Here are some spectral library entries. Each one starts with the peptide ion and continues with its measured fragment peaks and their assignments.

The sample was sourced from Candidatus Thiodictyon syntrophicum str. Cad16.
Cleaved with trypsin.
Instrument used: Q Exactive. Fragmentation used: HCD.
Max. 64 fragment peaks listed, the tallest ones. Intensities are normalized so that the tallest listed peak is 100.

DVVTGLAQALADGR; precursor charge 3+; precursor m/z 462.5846
127.09 4.5
142.09 5.8
143.12 2.7
152.13 2.5
152.77 2.7
154.33 2.4
157.13 5.0
167.06 7.3
167.12 3.8
171.15 3.5
175.12 3.7 y1
176.90 2.9
183.11 4.7 int. VT-H2O
187.11 100.0 a2
189.15 2.8
193.10 2.8
200.10 5.8 int. AQ
201.12 3.0 int. VT
207.47 3.2
215.10 28.2 b2
215.11 3.1 y2-NH3
232.14 75.3 y2
238.01 3.0
240.13 8.5
260.10 3.4
263.28 4.3
271.14 5.0 int. AQA
272.16 7.5 int. TGL
284.00 4.0
298.70 3.2
322.97 4.5
343.23 5.0
347.17 20.1 y3
356.69 6.0 y7-H2O 2+
359.03 59.2
363.01 18.3
418.20 44.5 y4
429.09 16.6
454.23 6.9 b5-H2O
487.55 4.3
531.29 41.6 y5
585.32 5.0 b6
602.32 58.1 y6
611.65 4.0
654.65 4.3
656.37 4.8 b7
661.56 4.2
701.51 5.1
713.36 8.7 y7-NH3
730.38 18.2 y7
801.42 19.9 y8
950.61 4.8
971.53 7.1 y10
1102.60 4.8
1121.14 4.7
1141.50 5.0
1301.49 5.8
How sure: 0.99

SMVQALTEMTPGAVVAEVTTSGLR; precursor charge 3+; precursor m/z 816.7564
120.08 6.5
136.08 10.6
143.12 5.8
155.08 7.8 int. PG
175.12 12.0 y1
191.08 20.0 a2
219.08 23.2 b2
226.12 37.8 int. PGA
228.13 9.6 int. VQ
231.10 5.8 int. TE
294.20 4.9
297.19 8.0
299.14 11.4
300.16 6.4 int. VAE
318.15 7.5 b3
320.05 6.0
325.19 10.7 int. PGAV
341.11 8.1
345.22 10.5 y3
355.07 6.9
424.25 6.6 int. PGAVV
432.26 8.1 y4
447.22 6.0
517.24 19.1 b5
533.30 21.0 y5
537.79 10.7
602.34 6.6 a6
615.46 5.1
630.33 7.7 b6
634.35 60.4 y6
702.41 5.5
733.42 48.5 y7
750.98 5.8
775.48 6.9
791.03 6.5
810.72 7.8
827.84 6.2
842.40 6.7 b8-H2O
860.42 10.3 b8
862.46 62.6 y8
867.90 8.4
891.50 7.2
924.94 6.8
933.50 100.0 y9
980.46 6.0
989.46 8.0
994.51 7.3
1016.55 6.1
1032.57 68.3 y10
1092.52 8.9
1107.59 9.8
1131.65 7.7 y11
1182.31 6.3
1197.95 5.7
1238.61 21.2
1245.69 6.4
1287.63 7.0
1307.71 8.8
1349.11 6.0
1356.75 27.2 y14
1594.96 7.2
1751.22 6.5
1970.32 6.8
2211.80 7.8
How sure: 0.99

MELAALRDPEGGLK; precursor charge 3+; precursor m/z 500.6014
120.08 5.8
124.00 3.1
124.75 3.2
125.21 3.5
127.74 2.8
129.10 31.7 y1-H2O
130.09 9.1 y1-NH3
136.08 6.5
138.31 3.2
143.12 5.2
147.11 36.0 y1
147.43 3.2
154.76 4.1
155.22 3.8
155.64 3.3
157.13 6.0
170.12 3.4
175.12 4.5
181.05 3.5
183.11 4.1
185.17 5.7
188.07 31.8
197.13 11.0
201.12 5.4
215.14 11.2
233.10 56.0 a2
244.06 4.7
256.44 4.0
258.60 4.3
260.20 8.3 y2
261.09 36.1 b2
278.11 5.1
328.21 28.8
374.24 17.6 y4
377.35 5.1
464.91 6.2
466.89 40.5
482.92 7.8
484.90 100.0
487.74 6.0
523.30 9.3
528.30 7.9 y10 2+
537.64 5.4
555.30 6.0 y11-NH3 2+
563.81 43.5 y11 2+
600.33 40.9 y6
602.35 8.5
620.36 81.8 y12 2+
622.33 6.3
631.45 5.1
640.38 27.3
684.88 48.6 y13 2+
724.89 5.6
758.44 8.8
769.42 7.1
802.10 5.8
837.36 6.6
849.80 6.0
867.43 6.9
875.15 7.1
980.52 8.1
1093.60 22.2
1223.91 6.1
1358.43 7.9
How sure: 0.99

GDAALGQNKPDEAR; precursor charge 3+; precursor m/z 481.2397
127.05 21.2
129.10 17.8
133.06 3.5
136.08 3.5
141.07 4.2
143.08 4.4 int. AA
145.06 13.6 a2
157.13 12.4
158.09 5.3 y1-NH3
169.06 4.1
173.06 19.7 b2
173.13 3.2
175.12 18.9 y1
186.09 17.5 int. GQ
198.09 4.5
199.07 3.2
199.18 2.9
209.09 5.0
226.08 5.6 b3-H2O
226.12 12.8
243.15 6.2 int. NK
244.09 48.3 b3
246.16 36.9 y2
263.38 2.9
269.12 24.3
270.11 6.4
276.16 3.4
287.14 7.0 a4
294.14 4.1 y5 2+
297.12 5.8 b4-H2O
312.15 6.3
312.79 3.1
315.13 13.3 b4
371.17 3.5
375.20 32.5 y3
376.16 2.9
410.88 3.1
415.21 3.3 y7 2+
424.08 3.3
443.24 14.9
470.24 3.8 y8-H2O 2+
470.74 5.3
488.24 4.9
506.24 3.8
507.26 3.4
507.75 60.0 y9 2+
524.76 3.5
555.78 4.8 y10-NH3 2+
564.29 37.1 y10 2+
587.28 100.0 y5
591.80 3.7
599.81 20.3 y11 2+
606.30 5.0
619.52 4.0
635.33 12.1 y12 2+
715.38 18.2 y6
720.35 6.7
768.75 4.0
829.42 26.5 y7
836.45 4.1
894.28 3.9
916.66 4.3
1015.50 5.4
1436.11 4.8
How sure: 0.99

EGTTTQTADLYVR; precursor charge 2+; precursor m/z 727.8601
120.57 3.1
130.05 3.5
138.65 3.5
141.36 3.4
147.08 4.6
149.59 3.4
152.78 3.2
162.59 3.9
167.08 6.9
169.06 9.7 b2-H2O
175.12 20.2 y1
185.09 19.9 int. TT-H2O
187.07 4.0 b2
193.15 3.8
203.10 4.8 int. TT
216.32 4.0
224.10 7.2
230.11 5.9 int. TQ
238.96 4.4
242.11 7.8
243.58 4.2
244.09 6.2
270.11 11.4 b3-H2O
274.19 10.0 y2
281.12 6.5
307.14 5.7
325.15 10.7
335.14 9.8
353.15 27.5
363.17 5.7
371.16 8.0 b4-H2O
397.10 32.5
404.89 5.7
436.18 27.1
437.25 29.6 y3
454.19 29.5
468.13 26.8
472.20 5.6 b5-H2O
540.26 7.3
550.33 55.6 y4
616.82 7.0
620.07 6.8
665.36 36.6 y5
736.40 34.7 y6
755.33 6.9
837.45 100.0 y7
947.50 7.2 y8-H2O
948.48 6.4 y8-NH3
965.51 64.8 y8
1066.55 44.1 y9
1099.85 6.8
1167.60 12.8 y10
How sure: 0.99